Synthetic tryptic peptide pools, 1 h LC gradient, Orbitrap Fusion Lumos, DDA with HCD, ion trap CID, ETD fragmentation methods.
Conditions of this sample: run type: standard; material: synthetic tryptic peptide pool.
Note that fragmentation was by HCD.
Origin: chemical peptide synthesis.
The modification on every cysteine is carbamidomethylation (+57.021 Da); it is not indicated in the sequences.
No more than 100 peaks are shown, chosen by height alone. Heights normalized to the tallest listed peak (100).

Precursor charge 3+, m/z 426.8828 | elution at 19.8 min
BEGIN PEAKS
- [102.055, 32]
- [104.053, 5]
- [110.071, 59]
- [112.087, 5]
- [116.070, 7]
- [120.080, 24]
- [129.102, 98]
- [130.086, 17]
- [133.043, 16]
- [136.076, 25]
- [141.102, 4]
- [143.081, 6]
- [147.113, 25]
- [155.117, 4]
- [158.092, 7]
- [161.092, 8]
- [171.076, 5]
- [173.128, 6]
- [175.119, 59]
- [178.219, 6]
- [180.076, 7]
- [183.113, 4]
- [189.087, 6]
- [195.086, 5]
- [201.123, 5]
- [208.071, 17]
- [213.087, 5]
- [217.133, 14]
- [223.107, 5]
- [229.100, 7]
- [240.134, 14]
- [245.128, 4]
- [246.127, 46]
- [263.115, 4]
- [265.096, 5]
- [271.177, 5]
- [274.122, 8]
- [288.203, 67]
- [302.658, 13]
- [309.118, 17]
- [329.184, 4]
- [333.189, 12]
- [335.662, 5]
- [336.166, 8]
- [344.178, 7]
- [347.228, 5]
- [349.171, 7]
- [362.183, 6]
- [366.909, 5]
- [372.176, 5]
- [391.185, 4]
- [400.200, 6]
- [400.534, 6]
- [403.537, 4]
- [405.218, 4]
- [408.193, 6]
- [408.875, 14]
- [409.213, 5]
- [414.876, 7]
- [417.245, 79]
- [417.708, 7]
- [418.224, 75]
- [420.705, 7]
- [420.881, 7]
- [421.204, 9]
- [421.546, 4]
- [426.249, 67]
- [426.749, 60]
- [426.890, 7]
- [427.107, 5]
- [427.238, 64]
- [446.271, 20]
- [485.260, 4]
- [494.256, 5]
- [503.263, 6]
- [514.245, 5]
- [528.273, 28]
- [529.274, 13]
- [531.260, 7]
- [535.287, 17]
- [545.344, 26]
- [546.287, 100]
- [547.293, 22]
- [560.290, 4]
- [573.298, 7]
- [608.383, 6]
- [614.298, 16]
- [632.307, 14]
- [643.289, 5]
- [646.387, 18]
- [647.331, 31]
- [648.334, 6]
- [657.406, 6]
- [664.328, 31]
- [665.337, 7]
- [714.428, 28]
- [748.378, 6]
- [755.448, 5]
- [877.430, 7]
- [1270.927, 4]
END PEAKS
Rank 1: CLKETTEEIR
Estimated probability: 99%
Modified residues: only the fixed ones; Elemental formula: C52H91N15O20S; Precursor error: -1.5 ppm; Matched intensity: 37%; Measured neutral mass: 1277.627 Da; Order not fixed by the main ion series: C1-L2
Assigned peaks:
175.12 y1 +R
288.20 y2 +I
417.25 y3 +E
546.29 y4 +E
647.33 y5 +T
748.38 y6 +T
877.43 y7 +E
503.26 y8^2+ +K
274.12 b2 +CL
531.26 b4 +KE
632.31 b5 +T
158.09 y1-NH3
271.18 y2-NH3
528.27 y4-H2O
494.26 y8-H2O^2+
614.30 b5-H2O
133.04 a1
246.13 a2
420.88 precursor-H2O^3+
421.20 precursor-NH3^3+
372.18 internal EEI
102.06 E immonium
112.09 R-NH3 immonium
421.55 precursor-NH3^3+ M+1
529.27 y4-H2O M+1
547.29 y4 M+1
648.33 y5 M+1